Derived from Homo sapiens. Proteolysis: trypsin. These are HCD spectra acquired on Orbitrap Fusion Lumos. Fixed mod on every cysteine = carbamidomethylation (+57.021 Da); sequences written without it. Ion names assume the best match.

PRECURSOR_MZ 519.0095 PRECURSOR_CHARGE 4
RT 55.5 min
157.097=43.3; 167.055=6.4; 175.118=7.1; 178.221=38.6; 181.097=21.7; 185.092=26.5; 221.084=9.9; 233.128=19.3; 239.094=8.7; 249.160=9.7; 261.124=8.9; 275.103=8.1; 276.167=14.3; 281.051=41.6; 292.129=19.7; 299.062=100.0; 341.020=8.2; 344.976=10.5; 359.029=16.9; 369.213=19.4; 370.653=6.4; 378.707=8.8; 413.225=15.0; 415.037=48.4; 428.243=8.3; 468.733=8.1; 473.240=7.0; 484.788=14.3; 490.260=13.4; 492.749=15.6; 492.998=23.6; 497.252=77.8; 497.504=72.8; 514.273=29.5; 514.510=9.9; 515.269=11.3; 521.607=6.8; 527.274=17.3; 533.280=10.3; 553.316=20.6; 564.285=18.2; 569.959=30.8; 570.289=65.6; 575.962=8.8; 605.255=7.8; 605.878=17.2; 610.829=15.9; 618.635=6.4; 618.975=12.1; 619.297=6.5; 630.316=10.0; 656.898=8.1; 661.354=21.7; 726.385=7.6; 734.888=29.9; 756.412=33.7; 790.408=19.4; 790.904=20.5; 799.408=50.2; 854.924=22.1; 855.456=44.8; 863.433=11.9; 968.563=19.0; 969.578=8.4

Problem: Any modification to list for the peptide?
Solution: Yes - a diglycine remnant of ubiquitin on K12.

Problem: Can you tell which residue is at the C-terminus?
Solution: Arginine, R.

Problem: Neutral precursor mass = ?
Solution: That works out to 2072.009 Da: (m/z − 1.00728) × 4.

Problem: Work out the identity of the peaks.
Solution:
175.118,y1
276.167,y2
413.225,y3
514.273,y4
756.412,y5
378.707,y5^2+
428.243,y6^2+
968.563,y7
484.788,y7^2+
553.316,y8^2+
369.213,y8^3+
610.829,y9^2+
661.354,y10^2+
734.888,y11^2+
490.260,y11^3+
799.408,y12^2+
533.280,y12^3+
863.433,y13^2+
575.962,y13^3+
630.316,y14^3+
185.092,b2
605.255,b5
497.252,y4-NH3
790.408,y12-H2O^2+
854.924,y13-NH3^2+
157.097,a2
514.510,prec-H2O^4+
233.128,internal PY-CO
261.124,internal PY
292.129,internal YQ
790.904,y12-H2O^2+ 13C

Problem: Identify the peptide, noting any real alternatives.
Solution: SPYQEFTDHLVK[+114.0429]THTR
Match confidence: 0.99